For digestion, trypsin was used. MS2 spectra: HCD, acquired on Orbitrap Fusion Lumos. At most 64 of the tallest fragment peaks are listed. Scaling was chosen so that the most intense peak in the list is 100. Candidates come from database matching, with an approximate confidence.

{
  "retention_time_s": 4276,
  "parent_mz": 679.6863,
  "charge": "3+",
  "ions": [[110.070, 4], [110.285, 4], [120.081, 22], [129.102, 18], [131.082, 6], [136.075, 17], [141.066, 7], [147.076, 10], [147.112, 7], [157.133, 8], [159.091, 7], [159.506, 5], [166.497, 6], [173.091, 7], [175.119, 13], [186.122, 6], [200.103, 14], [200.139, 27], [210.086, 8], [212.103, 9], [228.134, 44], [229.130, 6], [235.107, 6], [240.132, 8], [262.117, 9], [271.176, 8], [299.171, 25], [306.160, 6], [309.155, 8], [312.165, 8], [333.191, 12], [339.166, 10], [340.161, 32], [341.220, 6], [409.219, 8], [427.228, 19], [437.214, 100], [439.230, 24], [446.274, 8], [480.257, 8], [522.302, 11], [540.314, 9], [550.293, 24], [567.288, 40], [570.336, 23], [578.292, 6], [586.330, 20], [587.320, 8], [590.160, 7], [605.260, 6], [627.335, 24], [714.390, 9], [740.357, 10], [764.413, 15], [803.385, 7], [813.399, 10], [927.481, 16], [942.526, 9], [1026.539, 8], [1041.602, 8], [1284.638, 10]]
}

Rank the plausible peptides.
1. NIAIGGVQEEVYH[Carbamidomethyl]PNALR: 90%

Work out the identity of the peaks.
ion	m/z
imm(H)	110.070
imm(Y)	136.075
y1	175.119
a2	200.139
b2	228.134
a3	271.176
b3	299.171
y5	570.336
y9^2+	578.292
y6	764.413
y14^2+	813.399
y7	927.481
y8	1026.539
y10	1284.638

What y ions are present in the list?
y1, y5, y6, y7, y8, y9, y10 and y14.